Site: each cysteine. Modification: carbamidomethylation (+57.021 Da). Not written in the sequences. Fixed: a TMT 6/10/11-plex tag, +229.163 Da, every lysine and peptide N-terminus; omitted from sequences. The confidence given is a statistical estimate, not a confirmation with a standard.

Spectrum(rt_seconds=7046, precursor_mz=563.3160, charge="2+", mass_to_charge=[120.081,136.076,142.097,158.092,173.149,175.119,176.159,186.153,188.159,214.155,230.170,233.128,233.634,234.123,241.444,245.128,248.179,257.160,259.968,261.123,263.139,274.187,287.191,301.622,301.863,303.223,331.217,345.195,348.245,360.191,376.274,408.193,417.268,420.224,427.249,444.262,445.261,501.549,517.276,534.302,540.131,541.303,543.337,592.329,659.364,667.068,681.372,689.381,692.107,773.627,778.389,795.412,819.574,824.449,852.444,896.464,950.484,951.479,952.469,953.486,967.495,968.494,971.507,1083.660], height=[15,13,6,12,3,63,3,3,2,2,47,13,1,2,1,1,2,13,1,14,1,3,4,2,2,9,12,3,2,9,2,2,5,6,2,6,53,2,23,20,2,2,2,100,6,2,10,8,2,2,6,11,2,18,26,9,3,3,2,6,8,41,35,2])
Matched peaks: 175.119: y1 +R, 274.187: y2 +V, 534.302: y4 +PY, 681.372: y5 +F, 795.412: y6 +N, 331.217: b1 +T, 445.261: b2 +N, 592.329: b3 +F, 689.381: b4 +P, 852.444: b5 +Y, 158.092: y1-NH3, 257.160: y2-NH3, 420.224: y3-NH3, 517.276: y4-NH3, 778.389: y6-NH3, 427.249: b2-H2O, 303.223: a1, 417.268: a2, 824.449: a5, 233.128: internal PY-CO, 245.128: internal FP, 261.123: internal PY, 263.139: internal YV, 360.191: internal PYV, 408.193: internal FPY, 120.081: imm. F, 136.076: imm. Y, 230.170: intact tag
Proposed peptide: TNFPYVR (confident, 99%)
Modified residues: only the fixed ones
Chemical formula: C50[13C]4H81N12[15N]O13
Calculated monoisotopic mass: 1124.6181 Da
Error: -0.6 ppm
Intensity explained: 75%
Cleavages seen: 6 of 6
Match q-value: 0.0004
Source protein: Collagen alpha-3(VI) chain (COL6A3, P12111)
Location: 653-659
Species: Homo sapiens
Measured neutral mass: 1124.617 Da

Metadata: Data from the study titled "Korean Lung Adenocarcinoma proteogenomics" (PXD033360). The sample was prepared from Homo sapiens. Sample conditions: material: lung tissue; clinical group: never-smoker lung adenocarcinoma without EGFR or ALK alteration; extract: tryptic peptides, high-pH reversed-phase fraction, global proteome; fraction: 5. Proteins were cut into peptides with trypsin. Fragment spectra were generated by HCD and measured on Q Exactive.